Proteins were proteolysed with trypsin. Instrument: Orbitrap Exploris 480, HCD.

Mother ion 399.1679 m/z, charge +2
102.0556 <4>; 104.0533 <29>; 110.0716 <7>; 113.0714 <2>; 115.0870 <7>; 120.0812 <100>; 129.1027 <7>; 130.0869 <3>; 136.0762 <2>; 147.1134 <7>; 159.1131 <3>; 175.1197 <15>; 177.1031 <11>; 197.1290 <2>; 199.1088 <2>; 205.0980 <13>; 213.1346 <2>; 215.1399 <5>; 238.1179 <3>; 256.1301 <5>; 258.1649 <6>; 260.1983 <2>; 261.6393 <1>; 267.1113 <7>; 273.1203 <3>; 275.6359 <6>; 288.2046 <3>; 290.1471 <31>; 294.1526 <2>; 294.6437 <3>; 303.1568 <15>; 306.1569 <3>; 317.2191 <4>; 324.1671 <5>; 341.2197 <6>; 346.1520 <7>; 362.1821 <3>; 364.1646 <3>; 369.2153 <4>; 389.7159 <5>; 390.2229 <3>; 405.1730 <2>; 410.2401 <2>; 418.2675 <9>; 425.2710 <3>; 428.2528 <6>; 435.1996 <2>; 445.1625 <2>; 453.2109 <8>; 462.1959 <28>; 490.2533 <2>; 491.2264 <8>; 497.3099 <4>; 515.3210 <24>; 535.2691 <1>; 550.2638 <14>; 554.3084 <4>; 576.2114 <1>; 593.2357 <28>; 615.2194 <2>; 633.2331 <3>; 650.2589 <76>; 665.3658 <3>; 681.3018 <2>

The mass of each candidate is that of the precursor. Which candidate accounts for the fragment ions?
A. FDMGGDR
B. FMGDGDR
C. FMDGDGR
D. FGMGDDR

FGMGDDR, option D. b and y ions matched: 3 for A, 4 for B, 2 for C and 7 for D.

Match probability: 0.99
Fragment ions:
* 104.0533 = immonium M
* 120.0812 = immonium F
* 175.1197 = y1
* 177.1031 = a2
* 205.0980 = b2
* 273.1203 = y2-NH3
* 290.1471 = y2
* 405.1730 = y3
* 462.1959 = y4
* 576.2114 = y5-NH3
* 593.2357 = y5
* 633.2331 = y6-NH3
* 650.2589 = y6
Further peaks fit a co-eluting peptide: SVHEPMPTGIK/3 at m/z 399.21, with y1 147.1134, y2 260.1983, y3 317.2191, b3 324.1671, y4 418.2675, b4 453.2109, y5 515.3210, b5 550.2638, b6 681.3018